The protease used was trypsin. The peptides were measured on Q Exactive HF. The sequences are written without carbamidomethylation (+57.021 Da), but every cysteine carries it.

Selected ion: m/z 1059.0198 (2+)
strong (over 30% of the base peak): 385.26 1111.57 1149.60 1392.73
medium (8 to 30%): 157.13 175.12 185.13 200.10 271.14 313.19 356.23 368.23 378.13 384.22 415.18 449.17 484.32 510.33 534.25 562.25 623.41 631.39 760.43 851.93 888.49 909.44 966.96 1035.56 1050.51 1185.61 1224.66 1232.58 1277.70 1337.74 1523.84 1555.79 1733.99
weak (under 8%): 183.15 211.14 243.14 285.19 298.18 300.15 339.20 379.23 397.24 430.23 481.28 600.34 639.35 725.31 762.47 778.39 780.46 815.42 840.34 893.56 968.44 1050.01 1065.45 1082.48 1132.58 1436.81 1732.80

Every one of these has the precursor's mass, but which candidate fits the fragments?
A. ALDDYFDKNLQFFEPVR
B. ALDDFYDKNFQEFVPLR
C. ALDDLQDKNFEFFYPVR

It is B, ALDDFYDKNFQEFVPLR. b and y ions that find a matching peak: 16 for A, 24 for B and 7 for C.

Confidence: 99%
Assigned peaks: 157.13 a2 | 175.12 y1 | 183.15 int(PL-CO) | 185.13 b2 | 211.14 int(PL) | 243.14 int(KN) | 300.15 b3 | 368.23 y3-NH3 | 378.13 int(DDF) | 385.26 y3 | 415.18 b4 | 484.32 y4 | 534.25 a5 | 562.25 b5 | 631.39 y5 | 639.35 y10²⁺ | 725.31 b6 | 760.43 y6 | 778.39 y12²⁺ | 840.34 b7 | 851.93 y13²⁺ | 888.49 y7 | 909.44 y14²⁺ | 966.96 y15²⁺ | 968.44 b8 | 1035.56 y8 | 1050.01 prec-H2O²⁺ | 1050.51 prec-NH3²⁺ | 1065.45 b9-NH3 | 1082.48 b9 | 1132.58 y9-NH3 | 1149.60 y9 | 1277.70 y10 | 1392.73 y11 | 1555.79 y12